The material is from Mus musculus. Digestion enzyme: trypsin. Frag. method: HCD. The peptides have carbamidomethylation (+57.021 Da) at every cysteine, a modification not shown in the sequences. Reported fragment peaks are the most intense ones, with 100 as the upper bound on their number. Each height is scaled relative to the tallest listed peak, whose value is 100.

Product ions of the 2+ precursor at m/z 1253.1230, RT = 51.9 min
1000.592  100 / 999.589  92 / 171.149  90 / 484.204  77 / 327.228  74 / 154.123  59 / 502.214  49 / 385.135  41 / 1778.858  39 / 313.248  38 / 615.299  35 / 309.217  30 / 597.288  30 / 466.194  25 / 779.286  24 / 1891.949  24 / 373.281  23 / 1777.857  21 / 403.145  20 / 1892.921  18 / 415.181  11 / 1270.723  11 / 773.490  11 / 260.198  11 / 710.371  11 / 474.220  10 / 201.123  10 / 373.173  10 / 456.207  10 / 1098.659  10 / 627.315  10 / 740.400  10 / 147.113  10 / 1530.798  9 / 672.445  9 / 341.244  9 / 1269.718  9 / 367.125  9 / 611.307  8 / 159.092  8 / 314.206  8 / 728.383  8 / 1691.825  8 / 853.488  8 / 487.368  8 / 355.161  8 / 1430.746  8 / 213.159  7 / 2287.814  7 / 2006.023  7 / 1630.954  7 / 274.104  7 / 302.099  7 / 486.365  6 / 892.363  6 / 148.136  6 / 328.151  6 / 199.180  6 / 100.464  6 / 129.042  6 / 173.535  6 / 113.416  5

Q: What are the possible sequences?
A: EGDTVIISCTCGNVPETWIILK, 99%

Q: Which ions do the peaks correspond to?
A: {"y1 +K": 147.11, "y2 +L": 260.20, "y3 +I": 373.28, "y4 +I": 486.37, "y5 +W": 672.45, "y6 +T": 773.49, "y8 +PE": 999.59, "y9 +V": 1098.66, "y11 +GN": 1269.72, "y13 +TC": 1530.80, "y15 +SC": 1777.86, "b3 +EGD": 302.10, "b4 +T": 403.15, "b5 +V": 502.21, "b6 +I": 615.30, "b7 +I": 728.38, "b4-H2O": 385.14, "b5-H2O": 484.20, "b6-H2O": 597.29, "b7-H2O": 710.37, "a3": 274.10, "a5": 474.22, "internal-TV": 201.12, "internal-VI": 213.16, "internal-TVI": 314.21, "internal-PET": 328.15, "internal-GDTV": 373.17, "internal-PETWI": 627.32, "internal-PETWII": 740.40, "imm. W": 159.09, "y8 isotope": 1000.59, "y11 isotope": 1270.72, "y15 isotope": 1778.86}

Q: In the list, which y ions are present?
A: y1, y2, y3, y4, y5, y6, y8, y9, y11, y13 and y15.